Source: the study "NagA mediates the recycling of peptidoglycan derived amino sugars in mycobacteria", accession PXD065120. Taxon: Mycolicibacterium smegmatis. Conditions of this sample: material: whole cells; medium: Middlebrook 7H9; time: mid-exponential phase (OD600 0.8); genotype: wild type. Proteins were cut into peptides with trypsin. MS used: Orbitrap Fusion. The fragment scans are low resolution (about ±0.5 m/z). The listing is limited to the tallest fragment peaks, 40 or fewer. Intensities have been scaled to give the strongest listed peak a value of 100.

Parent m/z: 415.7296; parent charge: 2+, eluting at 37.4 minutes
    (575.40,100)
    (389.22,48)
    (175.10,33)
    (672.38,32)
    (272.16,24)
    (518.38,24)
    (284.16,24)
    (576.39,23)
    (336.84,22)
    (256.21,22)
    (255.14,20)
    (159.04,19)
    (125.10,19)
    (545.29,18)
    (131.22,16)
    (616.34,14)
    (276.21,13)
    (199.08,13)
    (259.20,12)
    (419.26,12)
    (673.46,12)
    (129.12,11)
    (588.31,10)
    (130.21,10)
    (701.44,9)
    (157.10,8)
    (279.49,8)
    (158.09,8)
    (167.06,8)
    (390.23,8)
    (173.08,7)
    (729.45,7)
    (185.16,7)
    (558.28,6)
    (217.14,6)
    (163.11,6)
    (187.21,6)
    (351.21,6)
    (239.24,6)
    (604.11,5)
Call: ASPWLTR
Reliability: very high, 99%
Modified residues: none
Monoisotopic mass: 829.4446 Da
Mass error: +0.0 ppm
Share of listed intensity explained: 54%
Bonds covered: 5 of 6
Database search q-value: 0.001
From protein: Zinc finger CGNR domain-containing protein (MSMEG_1531, A0QSM5)
Position in protein: 93-99
Precursor neutral mass: 829.445 Da
Peak assignments:
m/z 131.22: a2
m/z 157.10: y1-H2O
m/z 175.10: y1
m/z 256.21: b3
m/z 259.20: y2-NH3
m/z 276.21: y2
m/z 336.84: y5^2+
m/z 389.22: y3
m/z 390.23: y3 iso1
m/z 558.28: y4-NH3
m/z 575.40: y4
m/z 576.39: y4 iso1
m/z 672.38: y5
m/z 673.46: y5 iso1